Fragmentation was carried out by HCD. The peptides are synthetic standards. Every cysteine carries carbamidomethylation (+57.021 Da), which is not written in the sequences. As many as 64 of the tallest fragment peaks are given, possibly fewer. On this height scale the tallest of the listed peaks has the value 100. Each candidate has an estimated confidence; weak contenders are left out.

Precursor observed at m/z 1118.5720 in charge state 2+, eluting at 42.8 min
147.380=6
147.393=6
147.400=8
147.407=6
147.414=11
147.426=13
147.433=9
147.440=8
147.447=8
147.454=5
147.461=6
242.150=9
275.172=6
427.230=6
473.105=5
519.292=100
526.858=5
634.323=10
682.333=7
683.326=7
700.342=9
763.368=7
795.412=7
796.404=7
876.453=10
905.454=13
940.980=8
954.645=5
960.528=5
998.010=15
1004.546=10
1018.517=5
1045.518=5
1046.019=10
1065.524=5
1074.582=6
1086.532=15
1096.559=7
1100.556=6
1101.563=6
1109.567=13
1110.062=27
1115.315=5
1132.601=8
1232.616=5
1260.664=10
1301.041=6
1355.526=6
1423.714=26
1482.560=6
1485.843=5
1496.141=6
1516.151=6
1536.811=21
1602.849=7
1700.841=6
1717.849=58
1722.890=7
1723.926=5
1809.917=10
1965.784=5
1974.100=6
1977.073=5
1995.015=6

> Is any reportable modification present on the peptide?
No, none to report.

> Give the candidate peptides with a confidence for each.
LQNASWIYQQKLEDPFQK - secure, 99%

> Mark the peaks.
mz,ion
242.15,b2
275.17,y2
427.23,b4
519.29,y4
634.32,y5
682.33,b6-H2O
683.33,b6-NH3
700.34,b6
763.37,y6
795.41,b7-H2O
796.40,b7-NH3
876.45,y7
905.45,y14^2
940.98,y15^2
998.01,y16^2
1004.55,y8
1045.52,b17^2
1046.02,b17^2 iso1
1086.53,b9-H2O
1109.57,prec-H2O^2
1110.06,prec-NH3^2
1132.60,y9
1232.62,b10
1260.66,y10
1423.71,y11
1536.81,y12
1602.85,b13
1700.84,b14-NH3
1717.85,b14
1722.89,y13
1809.92,y14
1995.02,y16

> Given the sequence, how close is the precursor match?
Calculated m/z: 1118.5735; error: -1.3 ppm.

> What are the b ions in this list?
b2, b4, b6, b10, b13, b14 and b17.